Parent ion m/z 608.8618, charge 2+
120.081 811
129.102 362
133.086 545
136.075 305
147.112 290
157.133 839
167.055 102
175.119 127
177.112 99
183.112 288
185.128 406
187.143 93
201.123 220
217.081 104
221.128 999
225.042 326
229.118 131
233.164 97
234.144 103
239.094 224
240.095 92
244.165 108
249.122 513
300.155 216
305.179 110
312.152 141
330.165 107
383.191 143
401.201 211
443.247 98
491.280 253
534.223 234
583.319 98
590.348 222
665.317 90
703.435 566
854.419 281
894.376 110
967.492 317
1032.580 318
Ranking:
1. ALN[Deamidated]TILVSVASK | confident
Modifications: deamidation on N3; Theoretical neutral mass: 1215.7075 Da; Share of listed intensity explained: 41%; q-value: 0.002; Organism: Dictyostelium discoideum; Observed mass: 1215.709 Da; Residues the ladder does not order: A1-L2, S8-V9
Matched peaks: y_1-H2O at 129.10; y_1 at 147.11; a_2 at 157.13; b_2 at 185.13; y_2 at 234.14; b_3 at 300.16; y_3 at 305.18; int LN[Deamidated]T-H2O at 312.15; int LN[Deamidated]T at 330.17; b_4-H2O at 383.19; b_4 at 401.20; int LN[Deamidated]TI at 443.25; y_5 at 491.28; y_6 at 590.35; y_7 at 703.44; y_10 at 1032.58

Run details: Species listed for the study: Dictyostelium discoideum and Salmonella enterica subsp. enterica serovar Typhimurium str. 14028S. Recorded for this sample: fraction: gel slice 4. The proteins underwent trypsin digestion. Mass spectrometer Q Exactive, fragmentation HCD.